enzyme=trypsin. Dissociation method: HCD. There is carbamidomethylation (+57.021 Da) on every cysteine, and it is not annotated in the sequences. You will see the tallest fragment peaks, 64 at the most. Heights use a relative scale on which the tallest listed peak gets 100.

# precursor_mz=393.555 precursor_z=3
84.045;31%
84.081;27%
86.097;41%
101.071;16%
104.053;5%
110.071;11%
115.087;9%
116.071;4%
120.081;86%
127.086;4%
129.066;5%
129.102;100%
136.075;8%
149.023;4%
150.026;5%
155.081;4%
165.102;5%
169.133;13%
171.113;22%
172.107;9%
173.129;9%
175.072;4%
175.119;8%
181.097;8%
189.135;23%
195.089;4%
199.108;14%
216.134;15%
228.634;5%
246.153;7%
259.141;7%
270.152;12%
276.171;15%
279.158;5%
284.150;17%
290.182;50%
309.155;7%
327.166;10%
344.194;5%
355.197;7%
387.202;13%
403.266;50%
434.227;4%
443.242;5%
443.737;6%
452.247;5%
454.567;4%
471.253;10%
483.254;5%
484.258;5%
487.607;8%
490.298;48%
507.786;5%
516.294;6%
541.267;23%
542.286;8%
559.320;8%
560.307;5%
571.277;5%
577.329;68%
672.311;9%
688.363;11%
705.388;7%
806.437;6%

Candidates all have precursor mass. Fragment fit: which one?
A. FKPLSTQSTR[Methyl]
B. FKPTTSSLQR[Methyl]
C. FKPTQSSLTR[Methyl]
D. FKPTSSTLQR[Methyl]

FKPTQSSLTR[Methyl], listed as C.

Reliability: 99%
Peaks accounted for: 120.081 imm. F, 577.329 y_5, 290.182 y_2, 403.266 y_3, 490.298 y_4, 86.097 imm. L/I, 84.045 imm. Q-NH3, 84.081 imm. K-NH3, 189.135 y_1, 171.113 internal PT-CO, 101.071 imm. Q, 276.171 b_2, 199.108 internal PT, 688.363 y_6-NH3, 327.166 internal PTQ, 172.107 y_1-NH3, 181.097 internal PT-H2O, 559.320 y_5-H2O, 705.388 y_6, 259.141 b_2-NH3, 309.155 internal PTQ-H2O, 516.294 y_9++, 443.737 y_8-NH3++, 806.437 y_7, 228.634 b_4-H2O++, 452.247 y_8++, 443.242 y_8-H2O++, 507.786 y_9-NH3++, 344.194 y_6-H2O++, 560.307 y_5-NH3, 175.072 internal SS